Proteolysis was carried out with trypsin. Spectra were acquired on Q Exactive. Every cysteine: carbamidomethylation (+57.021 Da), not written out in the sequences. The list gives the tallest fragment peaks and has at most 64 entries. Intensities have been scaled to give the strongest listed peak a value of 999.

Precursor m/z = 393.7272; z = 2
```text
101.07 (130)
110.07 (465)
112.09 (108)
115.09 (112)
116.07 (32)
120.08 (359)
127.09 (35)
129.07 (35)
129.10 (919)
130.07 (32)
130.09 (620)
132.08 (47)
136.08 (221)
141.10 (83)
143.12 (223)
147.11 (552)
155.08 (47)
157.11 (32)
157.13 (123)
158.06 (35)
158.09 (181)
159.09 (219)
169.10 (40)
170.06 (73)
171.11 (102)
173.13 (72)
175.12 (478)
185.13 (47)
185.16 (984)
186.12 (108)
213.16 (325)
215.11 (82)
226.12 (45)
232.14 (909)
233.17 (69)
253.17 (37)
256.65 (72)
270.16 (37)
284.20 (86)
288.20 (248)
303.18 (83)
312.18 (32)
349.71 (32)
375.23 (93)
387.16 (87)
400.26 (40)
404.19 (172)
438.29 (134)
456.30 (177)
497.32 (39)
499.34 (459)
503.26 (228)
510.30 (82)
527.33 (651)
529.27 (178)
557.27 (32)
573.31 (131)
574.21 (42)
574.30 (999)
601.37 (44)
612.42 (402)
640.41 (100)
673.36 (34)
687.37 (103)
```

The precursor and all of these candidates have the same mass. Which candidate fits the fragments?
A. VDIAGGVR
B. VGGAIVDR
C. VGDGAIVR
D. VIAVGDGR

Option D: VIAVGDGR. Matched b and y ions per candidate: 2 for A, 2 for B, 2 for C and 8 for D.

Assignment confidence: 99%
What each peak is:
* 112.09 = Imm-R-NH3
* 157.11 = y1-H2O
* 158.09 = y1-NH3
* 175.12 = y1
* 185.16 = a2
* 213.16 = b2
* 215.11 = y2-NH3
* 232.14 = y2
* 284.20 = b3
* 387.16 = y4-NH3
* 404.19 = y4
* 503.26 = y5
* 557.27 = y6-NH3
* 574.30 = y6
* 687.37 = y7